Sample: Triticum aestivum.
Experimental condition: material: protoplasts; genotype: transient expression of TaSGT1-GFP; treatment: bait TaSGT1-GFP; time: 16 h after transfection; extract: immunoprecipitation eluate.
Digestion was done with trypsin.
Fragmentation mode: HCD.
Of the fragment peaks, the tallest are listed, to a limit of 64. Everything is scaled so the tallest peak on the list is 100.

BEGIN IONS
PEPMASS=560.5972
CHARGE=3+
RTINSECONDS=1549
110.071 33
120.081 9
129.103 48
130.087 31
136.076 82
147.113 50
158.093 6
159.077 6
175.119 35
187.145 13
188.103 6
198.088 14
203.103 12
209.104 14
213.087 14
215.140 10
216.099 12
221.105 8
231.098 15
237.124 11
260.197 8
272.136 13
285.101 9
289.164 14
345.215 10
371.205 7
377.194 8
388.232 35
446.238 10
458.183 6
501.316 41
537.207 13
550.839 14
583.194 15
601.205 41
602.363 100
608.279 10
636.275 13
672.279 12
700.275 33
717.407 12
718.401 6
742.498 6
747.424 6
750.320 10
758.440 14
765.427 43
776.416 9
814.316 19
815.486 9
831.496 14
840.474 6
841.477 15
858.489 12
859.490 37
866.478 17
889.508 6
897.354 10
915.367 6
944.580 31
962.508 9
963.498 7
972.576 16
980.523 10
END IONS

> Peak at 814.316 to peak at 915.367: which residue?
Taking the difference yields 101.051, in agreement with threonine (T), residue mass 101.048.

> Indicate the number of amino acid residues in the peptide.
15 residues long.

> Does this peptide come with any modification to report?
Yes. Modification(s): oxidation on M2.

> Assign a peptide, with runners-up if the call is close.
HM[Oxidation]DGSGVNTYTLVNR
Estimated confidence: 99%

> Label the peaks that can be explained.
y1 +R 175.119, y2 +N 289.164, y3 +V 388.232, y4 +L 501.316, y5 +T 602.363, y6 +Y 765.427, y7 +T 866.478, y8 +N 980.523, b2 +HM[Oxidation] 285.101, b6 601.205, b7 +V 700.275, b8 +N 814.316, b9 +T 915.367, b9++ 458.183, y1-NH3 158.093, y2-NH3 272.136, y3-NH3 371.205, y6-H2O 747.424, y8-H2O 962.508, y8-NH3 963.498, b2-CH4SO 221.105, b6-CH4SO 537.207, b6-H2O 583.194, b7-CH4SO 636.275, b8-CH4SO 750.320, b9-H2O 897.354, a7 672.279, internal-TL-CO 187.145, internal-NT-CO 188.103, internal-NT-H2O 198.088, internal-TL 215.140, internal-NT 216.099, Imm-H 110.071, Imm-Y 136.076

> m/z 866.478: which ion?
The peak at m/z 866.478 is the ion y7, which here means the last 7 residues (TYTLVNR), charge 1+.

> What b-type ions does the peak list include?
b2, b6, b7, b8 and b9.

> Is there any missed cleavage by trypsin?
Missed sites: 0.